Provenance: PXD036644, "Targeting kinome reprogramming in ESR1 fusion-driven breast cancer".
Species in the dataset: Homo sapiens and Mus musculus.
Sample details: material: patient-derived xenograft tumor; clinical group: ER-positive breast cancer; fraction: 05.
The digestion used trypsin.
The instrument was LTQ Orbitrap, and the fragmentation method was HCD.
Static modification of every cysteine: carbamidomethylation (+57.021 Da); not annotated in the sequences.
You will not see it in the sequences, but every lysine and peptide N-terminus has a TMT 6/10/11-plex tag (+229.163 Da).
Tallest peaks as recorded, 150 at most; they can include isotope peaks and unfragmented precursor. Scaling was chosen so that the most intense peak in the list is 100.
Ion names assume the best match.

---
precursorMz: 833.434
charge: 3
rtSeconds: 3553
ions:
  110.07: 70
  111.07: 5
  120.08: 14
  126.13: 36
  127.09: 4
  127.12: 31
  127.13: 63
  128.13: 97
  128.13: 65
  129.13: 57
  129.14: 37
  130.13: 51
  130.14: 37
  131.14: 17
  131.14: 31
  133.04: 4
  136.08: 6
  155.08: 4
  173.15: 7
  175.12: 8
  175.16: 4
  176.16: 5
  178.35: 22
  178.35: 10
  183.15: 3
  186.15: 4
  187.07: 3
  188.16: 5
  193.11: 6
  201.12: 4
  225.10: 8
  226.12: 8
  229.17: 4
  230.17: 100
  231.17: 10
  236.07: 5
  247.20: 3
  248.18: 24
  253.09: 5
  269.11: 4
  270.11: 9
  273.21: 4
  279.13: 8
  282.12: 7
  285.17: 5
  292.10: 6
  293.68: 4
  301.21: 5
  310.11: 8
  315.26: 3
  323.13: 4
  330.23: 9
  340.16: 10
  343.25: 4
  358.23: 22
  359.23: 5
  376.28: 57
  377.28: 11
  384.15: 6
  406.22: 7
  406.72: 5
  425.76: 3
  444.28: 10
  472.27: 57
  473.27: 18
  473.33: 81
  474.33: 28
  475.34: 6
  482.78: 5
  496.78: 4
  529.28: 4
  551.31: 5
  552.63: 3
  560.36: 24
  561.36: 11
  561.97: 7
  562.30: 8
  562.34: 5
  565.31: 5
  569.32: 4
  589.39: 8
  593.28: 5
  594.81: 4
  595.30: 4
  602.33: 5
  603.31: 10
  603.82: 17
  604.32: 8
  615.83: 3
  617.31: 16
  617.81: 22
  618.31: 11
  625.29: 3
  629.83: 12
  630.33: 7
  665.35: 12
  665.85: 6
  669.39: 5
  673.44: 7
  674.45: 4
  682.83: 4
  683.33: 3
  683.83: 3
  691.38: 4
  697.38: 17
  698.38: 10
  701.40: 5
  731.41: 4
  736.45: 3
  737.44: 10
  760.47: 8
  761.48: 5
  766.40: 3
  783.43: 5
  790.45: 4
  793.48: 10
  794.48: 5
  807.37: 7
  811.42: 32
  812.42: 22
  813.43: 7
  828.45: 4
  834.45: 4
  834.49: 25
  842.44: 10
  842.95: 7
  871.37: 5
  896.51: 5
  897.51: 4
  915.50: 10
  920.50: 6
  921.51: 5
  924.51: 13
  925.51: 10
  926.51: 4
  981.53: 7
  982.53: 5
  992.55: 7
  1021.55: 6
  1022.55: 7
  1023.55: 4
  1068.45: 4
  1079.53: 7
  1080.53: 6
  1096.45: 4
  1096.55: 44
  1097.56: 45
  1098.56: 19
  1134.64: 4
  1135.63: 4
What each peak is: 376.28 -> y1; 473.33 -> y2; 560.36 -> y3; 673.44 -> y4; 760.47 -> y5; 920.50 -> y6; 1021.55 -> y7; 1134.64 -> y8; 358.23 -> b1; 472.27 -> b2; 569.32 -> b3; 697.38 -> b4; 811.42 -> b5; 924.51 -> b6; 981.53 -> b7; 1096.55 -> b8; 617.31 -> b9++; 682.83 -> b10++; 551.31 -> b3-H2O; 1079.53 -> b8-NH3; 330.23 -> a1; 444.28 -> a2; 669.39 -> a4; 783.43 -> a5; 896.51 -> a6; 201.12 -> int. SL; 225.10 -> int. DH-CO; 226.12 -> int. PQ; 253.09 -> int. DH; 269.11 -> int. HM; 310.11 -> int. GDH; 340.16 -> int. NPQ; 625.29 -> int. PQNIGD; 110.07 -> imm. H; 133.04 -> imm. C(cam); 230.17 -> whole tag; 126.13 -> reporter ion; 127.12 -> reporter ion; 127.13 -> reporter ion; 128.13 -> reporter ion; 128.13 -> reporter ion; 129.13 -> reporter ion; 129.14 -> reporter ion; 130.13 -> reporter ion; 130.14 -> reporter ion; 131.14 -> reporter ion; 131.14 -> reporter ion; 111.07 -> imm. H iso1; 231.17 -> whole tag iso1; 359.23 -> b1 iso1; 377.28 -> y1 iso1; 473.27 -> b2 iso1; 474.33 -> y2 iso1; 561.36 -> y3 iso1; 617.81 -> b9++ iso1; 618.31 -> b9++ iso2; 674.45 -> y4 iso1; 683.33 -> b10++ iso1; 683.83 -> b10++ iso2; 698.38 -> b4 iso1; 761.48 -> y5 iso1; 812.42 -> b5 iso1; 813.43 -> b5 iso2; 897.51 -> a6 iso1; 921.51 -> y6 iso1; 925.51 -> b6 iso1; 926.51 -> b6 iso2; 982.53 -> b7 iso1; 1022.55 -> y7 iso1; 1023.55 -> y7 iso2; 1080.53 -> b8-NH3 iso1; 1097.56 -> b8 iso1; 1098.56 -> b8 iso2; 1135.63 -> y8 iso1
Proposed sequence: QNPQNIGDHMLTCSLSPK, high
Modifications: only the fixed ones; Elemental formula: C100[13C]8H178N28[15N]2O33S2; Cleavages seen: 17 of 17; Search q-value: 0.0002; Protein: Zinc finger protein 638 (ZNF638, Q14966); Neutral mass: 2497.280 Da